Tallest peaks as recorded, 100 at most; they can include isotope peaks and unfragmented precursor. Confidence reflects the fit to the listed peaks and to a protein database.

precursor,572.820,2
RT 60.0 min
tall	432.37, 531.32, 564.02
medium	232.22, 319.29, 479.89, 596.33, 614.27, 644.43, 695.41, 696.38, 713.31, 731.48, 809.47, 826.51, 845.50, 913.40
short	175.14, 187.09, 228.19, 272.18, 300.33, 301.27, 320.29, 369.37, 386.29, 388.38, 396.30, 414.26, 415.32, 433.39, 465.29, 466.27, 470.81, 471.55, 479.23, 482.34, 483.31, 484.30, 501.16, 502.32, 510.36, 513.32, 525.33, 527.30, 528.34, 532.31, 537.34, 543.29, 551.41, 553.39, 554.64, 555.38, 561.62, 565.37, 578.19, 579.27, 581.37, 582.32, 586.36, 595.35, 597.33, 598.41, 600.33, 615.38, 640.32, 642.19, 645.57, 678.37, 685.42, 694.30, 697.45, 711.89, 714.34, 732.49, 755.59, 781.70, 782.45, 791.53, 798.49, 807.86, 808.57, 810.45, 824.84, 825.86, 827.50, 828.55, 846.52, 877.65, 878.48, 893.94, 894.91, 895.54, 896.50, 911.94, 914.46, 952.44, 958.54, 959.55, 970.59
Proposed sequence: ADINSLVLSGR (99%)
Modifications: none; Monoisotopic mass: 1143.6248 Da; Bond coverage: 8 of 10; Taxon: Borreliella burgdorferi; Observed mass: 1143.625 Da; Stretches of unproven order: A1-D2, G10-R11
Assignments: y2 +GR = 232.22, y3 +S = 319.29, y4 +L = 432.37, y5 +V = 531.32, y6 +L = 644.43, y7 +S = 731.48, y8 +N = 845.50, y9 +I = 958.54, y9++ = 479.89, b3 +ADI = 300.33, b5 +NS = 501.16, b6 +L = 614.27, b7 +V = 713.31, b8 +L = 826.51, b9 +S = 913.40, b5-H2O = 483.31, b6-H2O = 596.33, b7-H2O = 695.41, b8-H2O = 808.57, b8-NH3 = 809.47, b9-H2O = 895.54, precursor-H2O++ = 564.02, y4 iso1 = 433.39, b5 iso1 = 502.32, y5 iso1 = 532.31, b6 iso1 = 615.38, y6 iso1 = 645.57, b7 iso1 = 714.34, y7 iso1 = 732.49, b8-NH3 iso1 = 810.45, y8 iso1 = 846.52, b9 iso1 = 914.46, y9 iso1 = 959.55

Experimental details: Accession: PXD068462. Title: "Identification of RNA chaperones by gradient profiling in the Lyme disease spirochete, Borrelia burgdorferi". The sample material stems from Borreliella burgdorferi. Sample details: run type: fraction series; strain: B31-5A4; material: cell lysate; medium: BSK-II medium; extract: glycerol gradient 10-40% fraction; fraction: fraction 2. The protease used was trypsin. Which instrument and fragmentation? LTQ Orbitrap Velos and CID. Low-resolution MS/MS; allow 0.5 m/z on fragment masses.